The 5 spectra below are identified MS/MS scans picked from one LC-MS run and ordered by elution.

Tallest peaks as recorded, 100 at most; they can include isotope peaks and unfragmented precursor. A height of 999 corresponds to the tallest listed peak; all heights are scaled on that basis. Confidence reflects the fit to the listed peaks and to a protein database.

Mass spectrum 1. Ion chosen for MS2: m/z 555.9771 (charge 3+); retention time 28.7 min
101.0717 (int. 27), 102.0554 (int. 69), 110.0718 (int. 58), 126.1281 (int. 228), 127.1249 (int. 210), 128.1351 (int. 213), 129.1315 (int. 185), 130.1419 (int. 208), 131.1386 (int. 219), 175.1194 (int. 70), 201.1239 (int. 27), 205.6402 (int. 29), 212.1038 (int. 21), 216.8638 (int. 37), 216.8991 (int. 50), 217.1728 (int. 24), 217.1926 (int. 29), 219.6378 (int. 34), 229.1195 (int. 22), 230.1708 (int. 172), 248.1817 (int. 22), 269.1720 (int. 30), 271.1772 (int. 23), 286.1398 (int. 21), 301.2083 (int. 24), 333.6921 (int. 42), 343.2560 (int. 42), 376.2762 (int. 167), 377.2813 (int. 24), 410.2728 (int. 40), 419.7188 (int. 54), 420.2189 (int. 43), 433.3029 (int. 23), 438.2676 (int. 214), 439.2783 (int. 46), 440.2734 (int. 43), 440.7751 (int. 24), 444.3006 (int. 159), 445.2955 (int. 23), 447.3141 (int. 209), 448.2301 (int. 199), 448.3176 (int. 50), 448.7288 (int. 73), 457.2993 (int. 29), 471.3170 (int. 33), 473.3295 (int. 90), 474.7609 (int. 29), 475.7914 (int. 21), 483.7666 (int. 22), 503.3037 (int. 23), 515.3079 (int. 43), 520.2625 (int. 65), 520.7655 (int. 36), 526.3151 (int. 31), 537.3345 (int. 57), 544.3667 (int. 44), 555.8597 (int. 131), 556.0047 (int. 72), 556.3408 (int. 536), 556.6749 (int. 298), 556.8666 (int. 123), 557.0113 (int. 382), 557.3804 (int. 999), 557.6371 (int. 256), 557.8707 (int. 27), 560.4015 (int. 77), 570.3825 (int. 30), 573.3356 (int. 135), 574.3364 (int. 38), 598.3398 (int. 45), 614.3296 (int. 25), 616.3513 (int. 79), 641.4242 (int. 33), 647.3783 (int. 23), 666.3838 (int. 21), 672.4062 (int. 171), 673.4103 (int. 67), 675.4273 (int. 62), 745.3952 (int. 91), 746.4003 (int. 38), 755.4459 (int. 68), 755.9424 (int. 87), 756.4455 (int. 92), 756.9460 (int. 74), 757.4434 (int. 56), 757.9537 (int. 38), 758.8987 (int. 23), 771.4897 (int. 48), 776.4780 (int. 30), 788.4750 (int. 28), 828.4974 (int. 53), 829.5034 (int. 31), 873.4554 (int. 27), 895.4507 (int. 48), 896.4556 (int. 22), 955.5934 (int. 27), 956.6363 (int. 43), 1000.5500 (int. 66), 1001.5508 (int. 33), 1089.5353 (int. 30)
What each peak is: 126.1281 (reporter), 131.1386 (reporter), 438.2676 (b2), 128.1351 (reporter), 127.1249 (reporter), 130.1419 (reporter), 448.2301 (b7(2+)), 129.1315 (reporter), 230.1708 (cleaved tag), 672.4062 (y6), 573.3356 (y5), 448.7288 (b7(2+) M+1), 175.1194 (y1), 102.0554 (imm E), 673.4103 (y6 M+1), 1000.5500 (y10), 110.0718 (imm H), 537.3345 (b3), 419.7188 (b6(2+)), 828.4974 (y8), 895.4507 (b7), 420.2189 (b6(2+) M+1), 333.6921 (b4(2+)), 410.2728 (a2), 574.3364 (y5 M+1), 219.6378 (b2(2+)), 1001.5508 (y10 M+1), 829.5034 (y8 M+1), 269.1720 (b3(2+)), 301.2083 (b1), 271.1772 (y2-17), 896.4556 (b7 M+1), 666.3838 (b4), 286.1398 (internal-VEG)
Candidate sequences:
#1 (+229.16)-AHVEGDGVVEGVIR, 99%

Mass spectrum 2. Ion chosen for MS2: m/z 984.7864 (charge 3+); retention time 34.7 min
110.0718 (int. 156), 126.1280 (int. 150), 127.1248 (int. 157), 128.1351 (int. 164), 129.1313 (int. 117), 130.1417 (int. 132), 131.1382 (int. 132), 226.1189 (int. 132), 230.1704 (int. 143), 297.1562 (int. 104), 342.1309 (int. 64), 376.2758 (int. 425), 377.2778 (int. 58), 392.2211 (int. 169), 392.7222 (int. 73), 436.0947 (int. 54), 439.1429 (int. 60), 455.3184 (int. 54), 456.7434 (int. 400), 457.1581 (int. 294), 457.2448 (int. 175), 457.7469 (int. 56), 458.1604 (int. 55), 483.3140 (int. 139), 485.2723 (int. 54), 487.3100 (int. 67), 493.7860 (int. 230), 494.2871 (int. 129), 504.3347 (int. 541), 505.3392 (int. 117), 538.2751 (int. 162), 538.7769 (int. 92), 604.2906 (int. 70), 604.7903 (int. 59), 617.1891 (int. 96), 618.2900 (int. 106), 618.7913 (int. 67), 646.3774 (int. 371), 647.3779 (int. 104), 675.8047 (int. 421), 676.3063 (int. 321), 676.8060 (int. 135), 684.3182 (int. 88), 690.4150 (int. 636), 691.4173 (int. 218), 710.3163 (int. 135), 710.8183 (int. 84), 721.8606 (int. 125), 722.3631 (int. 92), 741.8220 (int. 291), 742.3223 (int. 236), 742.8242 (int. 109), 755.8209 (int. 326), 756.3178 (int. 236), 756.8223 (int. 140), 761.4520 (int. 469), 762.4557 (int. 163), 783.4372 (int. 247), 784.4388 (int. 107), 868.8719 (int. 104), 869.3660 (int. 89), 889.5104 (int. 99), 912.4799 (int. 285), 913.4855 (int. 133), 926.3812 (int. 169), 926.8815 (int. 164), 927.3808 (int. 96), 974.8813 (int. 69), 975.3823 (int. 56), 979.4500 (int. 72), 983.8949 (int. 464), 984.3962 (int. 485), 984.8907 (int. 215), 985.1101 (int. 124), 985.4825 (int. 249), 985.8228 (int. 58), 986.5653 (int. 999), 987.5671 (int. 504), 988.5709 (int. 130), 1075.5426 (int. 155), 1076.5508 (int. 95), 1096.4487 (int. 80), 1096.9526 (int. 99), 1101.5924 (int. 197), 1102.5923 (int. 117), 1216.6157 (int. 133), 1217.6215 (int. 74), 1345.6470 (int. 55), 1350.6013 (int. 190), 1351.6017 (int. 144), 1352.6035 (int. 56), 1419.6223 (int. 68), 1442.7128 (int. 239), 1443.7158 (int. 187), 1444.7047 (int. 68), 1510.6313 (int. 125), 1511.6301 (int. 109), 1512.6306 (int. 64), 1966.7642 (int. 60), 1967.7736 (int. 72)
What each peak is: 986.5653 (y6), 690.4150 (y3), 504.3347 (y2), 987.5671 (y6 M+1), 761.4520 (y4), 376.2758 (y1), 675.8047 (b9(2+)), 456.7434 (b6(2+)), 646.3774 (b4), 755.8209 (b10(2+)), 676.3063 (b9(2+) M+1), 457.1581 (internal-PEDD), 912.4799 (b6), 783.4372 (b5), 1442.7128 (y10), 756.3178 (b10(2+) M+1), 493.7860 (y6(2+)), 691.4173 (y3 M+1), 1101.5924 (y7), 1350.6013 (b9), 1443.7158 (y10 M+1), 457.2448 (b6(2+) M+1), 392.2211 (b5(2+)), 926.3812 (b13(2+)), 926.8815 (b13(2+) M+1), 128.1351 (reporter), 762.4557 (y4 M+1), 538.2751 (b7(2+)), 127.1248 (reporter), 110.0718 (imm H), 1075.5426 (b7), 126.1280 (reporter), 1351.6017 (b9 M+1), 230.1704 (cleaved tag), 756.8223 (b10(2+) M+2), 483.3140 (b3), 676.8060 (b9(2+) M+2), 1216.6157 (y8), 913.4855 (b6 M+1), 130.1417 (reporter), 226.1189 (internal-PQ), 131.1382 (reporter), 988.5709 (y6 M+2), 494.2871 (y6(2+) M+1), 721.8606 (y10(2+)), 1510.6313 (b10), 129.1313 (reporter), 505.3392 (y2 M+1), 1102.5923 (y7 M+1), 1511.6301 (b10 M+1), 784.4388 (b5 M+1), 618.2900 (b8(2+)), 647.3779 (b4 M+1), 868.8719 (b12(2+)), 297.1562 (internal-PQA), 1096.9526 (b16(2+) M+1), 889.5104 (y5), 927.3808 (b13(2+) M+2), 1076.5508 (b7 M+1), 722.3631 (y10(2+) M+1), 538.7769 (b7(2+) M+1), 869.3660 (b12(2+) M+1), 1096.4487 (b16(2+)), 1217.6215 (y8 M+1), 392.7222 (b5(2+) M+1), 974.8813 (b14-18(2+)), 618.7913 (b8(2+) M+1), 487.3100 (y2-17), 1512.6306 (b10 M+2), 342.1309 (internal-PED), 377.2778 (y1 M+1), 457.7469 (b6(2+) M+2), 975.3823 (b14-18(2+) M+1), 1352.6035 (b9 M+2), 458.1604 (internal-PEDD M+1), 455.3184 (a3), 436.0947 (internal-C(+57.02)DC(+57.02)), 485.2723 (y6-17(2+))
Candidate sequences:
#1 (+229.16)-GPVYHEYC(+57.02)DC(+57.02)PEDDPQAWQK(+229.16), 99%

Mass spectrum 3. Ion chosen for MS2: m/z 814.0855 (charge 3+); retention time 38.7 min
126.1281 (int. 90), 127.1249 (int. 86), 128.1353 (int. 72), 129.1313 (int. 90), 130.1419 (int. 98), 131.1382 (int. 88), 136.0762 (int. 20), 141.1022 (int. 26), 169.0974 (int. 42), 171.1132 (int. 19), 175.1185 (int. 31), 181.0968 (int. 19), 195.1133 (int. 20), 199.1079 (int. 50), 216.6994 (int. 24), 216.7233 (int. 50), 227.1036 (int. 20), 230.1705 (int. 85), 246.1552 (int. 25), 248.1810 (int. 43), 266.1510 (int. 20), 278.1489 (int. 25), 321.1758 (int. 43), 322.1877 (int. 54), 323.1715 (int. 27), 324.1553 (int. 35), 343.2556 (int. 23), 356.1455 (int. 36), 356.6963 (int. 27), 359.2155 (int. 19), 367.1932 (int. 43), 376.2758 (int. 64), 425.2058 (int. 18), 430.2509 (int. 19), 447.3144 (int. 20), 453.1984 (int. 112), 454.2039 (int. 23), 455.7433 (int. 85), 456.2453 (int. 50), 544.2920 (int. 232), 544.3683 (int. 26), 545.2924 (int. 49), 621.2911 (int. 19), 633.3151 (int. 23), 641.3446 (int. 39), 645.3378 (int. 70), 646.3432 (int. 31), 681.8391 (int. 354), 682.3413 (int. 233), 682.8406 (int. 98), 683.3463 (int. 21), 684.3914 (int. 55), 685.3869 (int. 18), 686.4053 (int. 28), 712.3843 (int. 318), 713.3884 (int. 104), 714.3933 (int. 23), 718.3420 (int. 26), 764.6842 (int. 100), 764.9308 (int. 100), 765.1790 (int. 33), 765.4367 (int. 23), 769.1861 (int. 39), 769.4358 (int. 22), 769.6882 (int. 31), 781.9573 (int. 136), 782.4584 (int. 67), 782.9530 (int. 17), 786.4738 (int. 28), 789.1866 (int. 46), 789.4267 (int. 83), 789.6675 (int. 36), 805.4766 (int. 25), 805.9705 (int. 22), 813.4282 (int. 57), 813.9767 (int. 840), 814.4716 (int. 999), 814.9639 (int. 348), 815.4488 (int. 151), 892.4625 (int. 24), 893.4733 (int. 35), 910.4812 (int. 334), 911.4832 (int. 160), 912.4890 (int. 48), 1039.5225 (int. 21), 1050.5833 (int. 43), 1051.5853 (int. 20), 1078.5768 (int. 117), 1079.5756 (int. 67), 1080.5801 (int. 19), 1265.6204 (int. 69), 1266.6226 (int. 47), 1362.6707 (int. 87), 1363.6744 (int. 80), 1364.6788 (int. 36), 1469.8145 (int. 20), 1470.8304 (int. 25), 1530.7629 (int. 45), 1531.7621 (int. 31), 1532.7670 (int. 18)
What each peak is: 681.8391 (y12(2+)), 910.4812 (b7), 712.3843 (b5), 682.3413 (y12(2+) M+1), 544.2920 (b3), 911.4832 (b7 M+1), 1078.5768 (b9), 453.1984 (internal-PPEE), 713.3884 (b5 M+1), 130.1419 (reporter), 682.8406 (y12(2+) M+2), 126.1281 (reporter), 129.1313 (reporter), 131.1382 (reporter), 1362.6707 (y12), 127.1249 (reporter), 455.7433 (y8(2+)), 230.1705 (cleaved tag), 1363.6744 (y12 M+1), 128.1353 (reporter), 645.3378 (y5), 1265.6204 (y11), 1079.5756 (b9 M+1), 684.3914 (a5), 322.1877 (y2), 456.2453 (y8(2+) M+1), 199.1079 (internal-PT), 545.2924 (b3 M+1), 912.4890 (b7 M+2), 1266.6226 (y11 M+1), 1530.7629 (b13), 1050.5833 (a9), 169.0974 (internal-PA), 641.3446 (b4), 356.1455 (internal-PEE), 1364.6788 (y12 M+2), 324.1553 (internal-PPE), 175.1185 (y1), 646.3432 (y5 M+1), 1531.7621 (b13 M+1), 323.1715 (y5(2+)), 141.1022 (internal-PA-28), 892.4625 (b7-18), 454.2039 (internal-PPEE M+1), 633.3151 (y11(2+)), 714.3933 (b5 M+2), 683.3463 (y12(2+) M+3), 1039.5225 (y9), 195.1133 (internal-PP), 266.1510 (internal-PAP), 1051.5853 (a9 M+1), 227.1036 (internal-PE), 171.1132 (internal-PT-28), 621.2911 (internal-PAPPEE), 1080.5801 (b9 M+2), 181.0968 (internal-PT-18), 359.2155 (b1), 430.2509 (b2), 1532.7670 (b13 M+2)
Candidate sequences:
#1 (+229.16)-EANPAPTPAPPEEPPAPPEFR, 99%

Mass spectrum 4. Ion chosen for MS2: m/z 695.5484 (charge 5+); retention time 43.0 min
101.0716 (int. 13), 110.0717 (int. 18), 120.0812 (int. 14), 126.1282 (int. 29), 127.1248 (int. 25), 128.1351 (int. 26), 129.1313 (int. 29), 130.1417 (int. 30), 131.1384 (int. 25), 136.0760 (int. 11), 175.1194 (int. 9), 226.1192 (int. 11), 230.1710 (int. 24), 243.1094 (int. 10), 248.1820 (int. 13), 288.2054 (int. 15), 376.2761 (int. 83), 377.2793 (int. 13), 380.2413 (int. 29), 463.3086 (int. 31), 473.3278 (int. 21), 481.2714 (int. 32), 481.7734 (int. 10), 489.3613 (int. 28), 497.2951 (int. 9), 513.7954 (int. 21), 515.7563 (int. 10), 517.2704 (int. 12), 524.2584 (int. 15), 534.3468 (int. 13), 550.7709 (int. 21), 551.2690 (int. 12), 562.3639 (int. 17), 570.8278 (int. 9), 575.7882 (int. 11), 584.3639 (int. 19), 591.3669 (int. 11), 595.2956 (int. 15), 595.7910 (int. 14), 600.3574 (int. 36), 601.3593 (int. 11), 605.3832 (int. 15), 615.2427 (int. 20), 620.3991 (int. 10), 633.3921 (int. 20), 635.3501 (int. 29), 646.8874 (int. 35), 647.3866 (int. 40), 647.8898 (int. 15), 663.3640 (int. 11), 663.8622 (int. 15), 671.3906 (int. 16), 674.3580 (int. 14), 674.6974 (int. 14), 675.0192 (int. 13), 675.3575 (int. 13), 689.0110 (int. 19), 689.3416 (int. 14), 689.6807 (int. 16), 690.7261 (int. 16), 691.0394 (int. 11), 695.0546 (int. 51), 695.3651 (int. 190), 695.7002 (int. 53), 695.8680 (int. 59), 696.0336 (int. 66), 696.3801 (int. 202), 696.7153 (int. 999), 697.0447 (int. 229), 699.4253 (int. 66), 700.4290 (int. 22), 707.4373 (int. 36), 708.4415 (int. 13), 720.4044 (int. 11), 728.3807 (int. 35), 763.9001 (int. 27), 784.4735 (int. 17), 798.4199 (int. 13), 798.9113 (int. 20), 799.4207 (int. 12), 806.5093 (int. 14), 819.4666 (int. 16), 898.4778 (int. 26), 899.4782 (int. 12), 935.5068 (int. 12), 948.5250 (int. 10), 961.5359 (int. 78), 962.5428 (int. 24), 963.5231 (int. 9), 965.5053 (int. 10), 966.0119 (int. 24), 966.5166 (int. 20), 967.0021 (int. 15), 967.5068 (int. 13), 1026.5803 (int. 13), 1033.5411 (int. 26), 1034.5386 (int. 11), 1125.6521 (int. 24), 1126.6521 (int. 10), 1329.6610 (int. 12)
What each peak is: 376.2761 (y1), 699.4253 (b5), 600.3574 (b4), 463.3086 (y2), 130.1417 (reporter), 126.1282 (reporter), 129.1313 (reporter), 1033.5411 (y7), 128.1351 (reporter), 127.1248 (reporter), 131.1384 (reporter), 230.1710 (cleaved tag), 700.4290 (b5 M+1), 377.2793 (y1 M+1), 101.0716 (imm Q), 517.2704 (y7(2+)), 720.4044 (y4), 1034.5386 (y7 M+1), 601.3593 (b4 M+1), 591.3669 (y3)
Candidate sequences:
#1 (+229.16)-AEGLVPLEC(+57.02)DPPSSVSDTTQQPSEEQSK(+229.16), 90%

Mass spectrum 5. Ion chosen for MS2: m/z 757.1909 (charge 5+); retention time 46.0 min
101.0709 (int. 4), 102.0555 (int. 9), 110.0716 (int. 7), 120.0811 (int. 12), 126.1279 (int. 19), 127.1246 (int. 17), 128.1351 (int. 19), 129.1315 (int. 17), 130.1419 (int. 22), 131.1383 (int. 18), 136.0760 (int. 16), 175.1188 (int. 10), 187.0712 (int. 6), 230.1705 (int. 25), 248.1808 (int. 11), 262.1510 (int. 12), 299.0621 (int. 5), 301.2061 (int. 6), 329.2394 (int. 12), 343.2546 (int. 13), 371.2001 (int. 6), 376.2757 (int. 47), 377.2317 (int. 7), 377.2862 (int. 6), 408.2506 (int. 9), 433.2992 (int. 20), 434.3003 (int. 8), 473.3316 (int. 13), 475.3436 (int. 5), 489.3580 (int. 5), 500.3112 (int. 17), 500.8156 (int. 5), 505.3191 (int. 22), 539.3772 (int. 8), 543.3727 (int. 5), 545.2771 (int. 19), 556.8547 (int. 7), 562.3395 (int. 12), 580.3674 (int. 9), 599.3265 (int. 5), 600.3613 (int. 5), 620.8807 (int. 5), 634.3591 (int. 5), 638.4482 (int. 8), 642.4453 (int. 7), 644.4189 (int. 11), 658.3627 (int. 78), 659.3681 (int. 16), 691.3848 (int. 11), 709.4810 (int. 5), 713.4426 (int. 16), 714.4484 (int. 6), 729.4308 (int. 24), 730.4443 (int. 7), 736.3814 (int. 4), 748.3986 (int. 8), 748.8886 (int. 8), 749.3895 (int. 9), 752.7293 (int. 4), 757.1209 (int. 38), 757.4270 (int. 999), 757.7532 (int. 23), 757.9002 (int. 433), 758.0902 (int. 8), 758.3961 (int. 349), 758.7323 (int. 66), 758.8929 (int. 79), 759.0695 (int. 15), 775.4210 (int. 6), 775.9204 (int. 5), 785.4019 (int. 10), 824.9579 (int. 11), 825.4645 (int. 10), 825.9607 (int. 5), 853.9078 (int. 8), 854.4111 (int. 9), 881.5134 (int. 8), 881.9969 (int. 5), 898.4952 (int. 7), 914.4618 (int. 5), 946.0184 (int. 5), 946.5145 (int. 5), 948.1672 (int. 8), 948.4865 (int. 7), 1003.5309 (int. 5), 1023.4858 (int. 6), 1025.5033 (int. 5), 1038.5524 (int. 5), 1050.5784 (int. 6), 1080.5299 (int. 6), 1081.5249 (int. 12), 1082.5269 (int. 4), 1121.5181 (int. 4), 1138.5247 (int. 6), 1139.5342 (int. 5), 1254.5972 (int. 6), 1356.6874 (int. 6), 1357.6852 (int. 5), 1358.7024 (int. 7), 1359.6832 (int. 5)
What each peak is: 376.2757 (y1), 230.1705 (cleaved tag), 505.3191 (y2), 130.1419 (reporter), 128.1351 (reporter), 126.1279 (reporter), 131.1383 (reporter), 129.1315 (reporter), 127.1246 (reporter), 136.0760 (imm Y), 329.2394 (b1), 824.9579 (b13(2+)), 691.3848 (y4), 825.4645 (b13(2+) M+1), 102.0555 (imm E), 854.4111 (y13(2+) M+1), 881.5134 (b14(2+)), 638.4482 (b4), 853.9078 (y13(2+)), 539.3772 (b3), 110.0716 (imm H), 775.4210 (b12(2+)), 1356.6874 (b23(2+)), 946.5145 (b15(2+) M+1), 1038.5524 (b17(2+)), 825.9607 (b13(2+) M+2), 946.0184 (b15(2+)), 709.4810 (b5), 634.3591 (y3), 775.9204 (b12(2+) M+1)
Candidate sequences:
#1 (+229.16)-VPLVAPEDLRDDVIENAPTAHTEEYSGEEK(+229.16), 99%

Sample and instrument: Taxon: Rattus norvegicus. Recorded for this sample: material: adenohypophysis; multiplexed conditions: negative control and GnRH (gonadorelin) treated. Digestion protease: trypsin. Spectra from Q Exactive HF, fragmentation method HCD.